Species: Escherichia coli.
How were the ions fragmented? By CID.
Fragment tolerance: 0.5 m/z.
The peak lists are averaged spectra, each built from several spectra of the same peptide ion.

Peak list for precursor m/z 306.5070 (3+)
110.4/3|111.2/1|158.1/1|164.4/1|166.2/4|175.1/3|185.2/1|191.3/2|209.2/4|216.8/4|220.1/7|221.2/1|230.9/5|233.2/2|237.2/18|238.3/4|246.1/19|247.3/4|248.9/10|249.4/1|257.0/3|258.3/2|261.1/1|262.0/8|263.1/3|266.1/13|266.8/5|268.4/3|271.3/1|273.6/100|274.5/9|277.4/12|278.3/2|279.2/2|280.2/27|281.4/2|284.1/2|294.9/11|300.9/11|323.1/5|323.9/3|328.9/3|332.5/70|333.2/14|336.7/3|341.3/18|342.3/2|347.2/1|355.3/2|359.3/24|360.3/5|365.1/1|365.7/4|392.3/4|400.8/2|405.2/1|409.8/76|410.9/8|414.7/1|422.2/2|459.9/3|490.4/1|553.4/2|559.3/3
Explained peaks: 175.1 y1, 209.2 a2, 237.2 b2, 246.1 y2, 248.9 y4++, 273.6 y7+++, 277.4 y5++, 280.2 b5++, 300.9 p-H2O+++, 341.3 y6++ or y3-H2O, 359.3 y3, 360.3 y3 iso1, 409.8 y7++, 553.4 y5, 559.3 b5
Leading candidate: VHQGHLAR
Confidence in the match: secure
Modified residues: none | Intensity explained: 58% | Cleavages seen: 7 of 7 | Source protein: Ribosomal RNA small subunit methyltransferase A (rsmA, P06992) | Residues: 5-12